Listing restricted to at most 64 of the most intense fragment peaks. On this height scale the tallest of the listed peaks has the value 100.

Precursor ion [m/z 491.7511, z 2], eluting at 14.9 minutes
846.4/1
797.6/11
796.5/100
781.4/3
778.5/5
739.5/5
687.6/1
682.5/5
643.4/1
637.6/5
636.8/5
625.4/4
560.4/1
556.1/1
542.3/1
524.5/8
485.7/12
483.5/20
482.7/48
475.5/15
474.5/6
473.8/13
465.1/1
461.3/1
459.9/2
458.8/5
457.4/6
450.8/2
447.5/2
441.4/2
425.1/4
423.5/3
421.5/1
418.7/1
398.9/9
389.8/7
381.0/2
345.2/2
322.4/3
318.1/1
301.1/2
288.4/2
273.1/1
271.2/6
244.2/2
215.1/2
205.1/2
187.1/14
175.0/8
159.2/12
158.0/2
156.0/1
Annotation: 159.2 (a2) | 175.0 (y1) | 187.1 (b2) | 322.4 (y2) | 389.8 (y8-H2O 2+) | 398.9 (y8 2+) | 423.5 (y3) | 482.7 (p-H2O 2+) | 524.5 (y4) | 625.4 (y5) | 682.5 (y6) | 739.5 (y7) | 778.5 (y8-H2O) | 796.5 (y8) | 797.6 (y8 iso1)
Best hit: SVGGGTTTFR
How sure: near certain
Alternative assignments: n/a
Modifications: none | Calculated mass: 981.4880 Da | Precursor error: -0.3 ppm | Explained intensity: 64% | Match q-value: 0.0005 | Residues whose order the peaks leave open: S1-V2

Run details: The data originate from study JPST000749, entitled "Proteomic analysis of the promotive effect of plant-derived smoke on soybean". Sample conditions: organism: Glycine max (soybean). The protease used was trypsin. Data acquired on LTQ Orbitrap. MS2 resolution: low (0.5 m/z tolerance).